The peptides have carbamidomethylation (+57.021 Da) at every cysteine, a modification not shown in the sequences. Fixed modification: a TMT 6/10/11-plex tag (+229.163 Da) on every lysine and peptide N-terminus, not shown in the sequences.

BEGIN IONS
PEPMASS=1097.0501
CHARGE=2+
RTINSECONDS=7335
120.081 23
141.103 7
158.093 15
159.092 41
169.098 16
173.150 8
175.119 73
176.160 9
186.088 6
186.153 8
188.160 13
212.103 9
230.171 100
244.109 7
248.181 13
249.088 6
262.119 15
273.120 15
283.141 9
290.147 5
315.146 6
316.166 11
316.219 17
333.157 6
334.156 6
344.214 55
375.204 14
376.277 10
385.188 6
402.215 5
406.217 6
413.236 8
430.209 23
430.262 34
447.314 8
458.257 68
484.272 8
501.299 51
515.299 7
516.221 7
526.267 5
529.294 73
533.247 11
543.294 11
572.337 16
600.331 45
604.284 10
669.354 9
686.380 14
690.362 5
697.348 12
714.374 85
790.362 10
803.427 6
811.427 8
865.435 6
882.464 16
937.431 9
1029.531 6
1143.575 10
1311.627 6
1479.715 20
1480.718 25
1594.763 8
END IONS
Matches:
1. NNAANPAFNLFWAGWDR, probability 0.99
Mods: only the fixed ones
Elemental formula: C99[13C]4H142N27[15N]O26
Share of listed intensity explained: 88%
Protein: Protease 1 (P15636)
Observed mass: 2192.086 Da
Peptide ends: one end was not made by the enzyme
Peak identities:
230.171,whole tag
714.374,b5+
175.119,y1+
529.294,b3+
458.257,b2+
344.214,b1+
501.299,a3+
600.331,b4+
159.092,Imm-W
430.262,a2+
1480.718,y12+ iso1
120.081,Imm-F
430.209,internal-NPAF
1479.715,y12+
316.219,a1+
169.098,internal-PA
882.464,b7+
572.337,a4+
262.119,internal-FN
273.120,y2-NH3+
158.093,y1-NH3+
686.380,a5+
375.204,internal-FNL
697.348,b5-NH3+
533.247,y4+
316.166,internal-PAF
543.294,internal-PAFNL
604.284,y5+
1143.575,b9+
790.362,y6+
283.141,internal-ANP
212.103,internal-NP
937.431,y7+
811.427,b6+
244.109,internal-GW
141.103,internal-PA-CO
516.221,y4-NH3+
334.156,internal-FW
315.146,internal-WAG
1029.531,b8+
186.088,internal-NA
1311.627,y10+
865.435,b7-NH3+
333.157,internal-AFN
290.147,y2+
690.362,internal-PAFNLF

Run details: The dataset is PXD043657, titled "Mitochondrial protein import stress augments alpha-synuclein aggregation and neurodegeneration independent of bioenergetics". Derived from Mus musculus. The sample: material: spinal cord, Triton X-100 insoluble fraction; extract: 0.5% Triton X-100 insoluble fraction. Digestion was done with trypsin. Run on Orbitrap Fusion Lumos.